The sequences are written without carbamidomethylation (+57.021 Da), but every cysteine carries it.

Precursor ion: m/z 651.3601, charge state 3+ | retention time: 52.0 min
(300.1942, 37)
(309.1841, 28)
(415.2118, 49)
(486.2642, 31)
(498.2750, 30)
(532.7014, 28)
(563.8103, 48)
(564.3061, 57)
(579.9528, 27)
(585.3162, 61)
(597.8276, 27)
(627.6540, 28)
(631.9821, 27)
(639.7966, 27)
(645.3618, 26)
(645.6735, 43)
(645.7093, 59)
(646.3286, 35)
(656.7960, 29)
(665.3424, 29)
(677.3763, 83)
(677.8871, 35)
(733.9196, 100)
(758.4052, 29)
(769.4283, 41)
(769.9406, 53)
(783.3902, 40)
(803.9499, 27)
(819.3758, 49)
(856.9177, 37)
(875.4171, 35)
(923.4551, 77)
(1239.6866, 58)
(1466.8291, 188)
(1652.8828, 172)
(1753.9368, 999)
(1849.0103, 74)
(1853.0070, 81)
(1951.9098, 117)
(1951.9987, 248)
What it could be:
1. VVTDAINLRPQIEAAVDK	0.90
Modifications: none | Molecular formula: C85H146N24O28 | Monoisotopic mass: 1951.0738 Da | Precursor error: -7.9 ppm | Explained intensity: 60% | Backbone bonds with an ion: 8 of 17 | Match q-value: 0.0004 | Residues whose order the peaks leave open: R9-K18
Fragment ions:
ion	m/z
b(3)	300.1942
b(4)	415.2118
b(5)	486.2642
y(10)++	563.8103
y(16)+++	585.3162
precursor-H2O+++	645.3618
y(12)++	677.3763
y(13)++	733.9196
y(14)++	769.4283
y(11)	1239.6866
y(13)	1466.8291
y(15)	1652.8828
y(16)	1753.9368
y(17)	1853.0070

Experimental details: Digestion protease: trypsin.